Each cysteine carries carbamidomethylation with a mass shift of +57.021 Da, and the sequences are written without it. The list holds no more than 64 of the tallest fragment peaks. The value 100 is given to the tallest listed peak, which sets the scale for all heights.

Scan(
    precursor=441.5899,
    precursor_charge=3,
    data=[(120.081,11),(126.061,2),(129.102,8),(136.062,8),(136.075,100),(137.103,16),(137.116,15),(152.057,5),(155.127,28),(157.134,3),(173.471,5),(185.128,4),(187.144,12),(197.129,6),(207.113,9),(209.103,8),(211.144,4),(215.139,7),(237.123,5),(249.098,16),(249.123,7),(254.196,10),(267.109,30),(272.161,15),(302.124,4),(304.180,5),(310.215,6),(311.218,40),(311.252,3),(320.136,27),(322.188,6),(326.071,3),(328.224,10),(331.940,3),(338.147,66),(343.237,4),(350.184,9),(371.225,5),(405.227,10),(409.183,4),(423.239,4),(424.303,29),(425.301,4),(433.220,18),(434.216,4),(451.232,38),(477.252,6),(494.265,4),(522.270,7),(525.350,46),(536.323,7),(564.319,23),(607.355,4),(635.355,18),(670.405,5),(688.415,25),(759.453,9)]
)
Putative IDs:
* EHALLAYTLGVK(+8.01), 0.99
Modified residues: a heavy SILAC label on K12; Theoretical neutral mass: 1321.7485 Da; Share of listed intensity explained: 80%; Measured neutral mass: 1321.748 Da; Residues the ladder does not order: E1-H2
Interpreted peaks:
155.127: y1
254.196: y2
311.218: y3
424.303: y4
525.350: y5
688.415: y6
759.453: y7
267.109: b2
338.147: b3
451.232: b4
564.319: b5
635.355: b6
137.116: y1-H2O
670.405: y6-H2O
371.225: y7-H2O²⁺
249.098: b2-H2O
320.136: b3-H2O
433.220: b4-H2O
423.239: a4
536.323: a5
607.355: a6
157.134: int(AL-CO)
185.128: int(AL)
187.144: int(TL-CO)
197.129: int(TL-H2O)
209.103: int(HA)
215.139: int(TL)
272.161: int(TLG)
322.188: int(HAL)
136.075: Y immonium
425.301: y4 isotope
434.216: b4-H2O isotope

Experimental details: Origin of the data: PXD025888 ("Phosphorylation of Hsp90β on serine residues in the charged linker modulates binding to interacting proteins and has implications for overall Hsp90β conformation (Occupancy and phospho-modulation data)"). Source species: Homo sapiens. The instrument in this experiment was Orbitrap Fusion.